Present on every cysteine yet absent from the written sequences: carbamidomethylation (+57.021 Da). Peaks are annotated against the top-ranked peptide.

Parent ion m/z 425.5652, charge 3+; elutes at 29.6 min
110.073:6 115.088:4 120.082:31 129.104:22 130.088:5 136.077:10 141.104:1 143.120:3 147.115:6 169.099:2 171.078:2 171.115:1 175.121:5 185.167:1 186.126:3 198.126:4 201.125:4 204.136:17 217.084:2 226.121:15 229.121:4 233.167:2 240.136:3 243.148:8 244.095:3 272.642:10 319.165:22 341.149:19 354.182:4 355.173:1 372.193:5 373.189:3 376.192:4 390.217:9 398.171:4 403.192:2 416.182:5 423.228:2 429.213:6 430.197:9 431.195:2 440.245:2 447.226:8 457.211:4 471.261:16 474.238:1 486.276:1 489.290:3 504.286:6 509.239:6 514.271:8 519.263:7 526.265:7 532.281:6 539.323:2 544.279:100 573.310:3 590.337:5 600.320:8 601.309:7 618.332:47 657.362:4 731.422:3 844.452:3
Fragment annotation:
544.28 y5
618.33 b5
120.08 F immonium
319.17 y3
129.10 y1-H2O
341.15 int. PQD
204.14 y2
471.26 b4
226.12 b2-NH3
272.64 y5++
430.20 y4-NH3
600.32 b5-H2O
447.23 y4
243.15 b2
526.27 y5-H2O
601.31 b5-NH3
504.29 int. KEVF
429.21 y4-H2O
147.12 y1
590.34 a5
372.19 b3
130.09 y1-NH3
398.17 int. PQDG
354.18 b3-H2O
376.19 int. EVF
657.36 y6
201.13 int. EV-CO
229.12 int. EV
186.13 y2-H2O
731.42 b6
244.10 int. QD
486.28 int. FIPQ
Assignment: NKEVFIPQDGK (confidence 99%)
Mods: none; Molecular formula: C57H91N15O18; Calculated monoisotopic mass: 1273.6667 Da; Mass error: +5.6 ppm; Cleavages seen: 9 of 10; Measured neutral mass: 1273.674 Da; Order taken from the database: N1-K2

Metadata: The sample was taken from Homo sapiens. Enzyme used for proteolysis: trypsin. Fragment ions were generated by HCD.